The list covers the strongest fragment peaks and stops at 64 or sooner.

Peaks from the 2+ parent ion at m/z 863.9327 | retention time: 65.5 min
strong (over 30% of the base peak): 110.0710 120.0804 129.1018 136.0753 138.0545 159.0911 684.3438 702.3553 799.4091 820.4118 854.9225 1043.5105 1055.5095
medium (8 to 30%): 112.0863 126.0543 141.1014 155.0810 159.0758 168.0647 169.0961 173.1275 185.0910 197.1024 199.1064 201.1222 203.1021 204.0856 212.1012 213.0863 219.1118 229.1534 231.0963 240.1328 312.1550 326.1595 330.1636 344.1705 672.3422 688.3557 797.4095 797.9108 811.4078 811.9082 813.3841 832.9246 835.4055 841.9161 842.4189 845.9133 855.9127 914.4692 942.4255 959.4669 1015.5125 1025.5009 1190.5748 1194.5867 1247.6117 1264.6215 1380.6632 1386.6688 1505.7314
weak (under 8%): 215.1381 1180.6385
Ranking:
- ETVWRLEEFGRFAS (confidence 0.99)
Formula: C79H115N21O23; Precursor mass error: +2.0 ppm; Bond coverage: 10 of 13; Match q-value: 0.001; Source protein: HLA class II histocompatibility antigen, DR alpha chain (HLA-DRA, P01903); Location: 65-78; Species: Homo sapiens; Observed mass: 1725.851 Da; Residues the ladder does not order: W4-R5, G10-R11, F12-A13
Matched peaks: immonium R-NH3 112.0863 | immonium F 120.0804 | y2-H2O 159.0758 | immonium W 159.0911 | internal-TV-CO 173.1275 | internal-TV 201.1222 | a2 203.1021 | b2-H2O 213.0863 | internal-FA 219.1118 | b2 231.0963 | b3-H2O 312.1550 | b3 330.1636 | b5 672.3422 | y6 684.3438 | b11++ 702.3553 | y13++ 799.4091 | b13++ 811.4078 | b13++ iso1 811.9082 | y7 813.3841 | parent-H2O++ 854.9225 | b7 914.4692 | y8 942.4255 | a8 1015.5125 | b8-H2O 1025.5009 | b8 1043.5105 | y9 1055.5095 | b9 1190.5748 | y10-NH3 1194.5867 | y11-NH3 1380.6632 | b11-NH3 1386.6688

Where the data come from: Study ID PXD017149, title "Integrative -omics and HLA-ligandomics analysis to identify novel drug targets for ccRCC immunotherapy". Sample from Homo sapiens. HLA ligandomics of clear cell renal cell carcinoma tumors, paired non-tumor kidney tissue and benign tissues was used to find tumor-exclusive HLA-presented peptides. These were intersected with ccRCC-enriched pathway genes from transcriptomics to propose immunotherapy targets. HLA class I (W6/32) and class II (Tü39, L243) peptide complexes immunoaffinity purified from tissue; peptides analysed by reversed-phase nanoLC-MS/MS on LTQ Orbitrap, five technical replicates per sample; Proteome Discoverer search, unspecific cleavage, 5% FDR. Recorded for this sample: material: tumor tissue; clinical group: clear cell renal cell carcinoma; extract: HLA class II peptides (Tü39 and L243 immunoprecipitation). The workflow contained no protease digestion step. Instrument and fragmentation method: LTQ Orbitrap, HCD.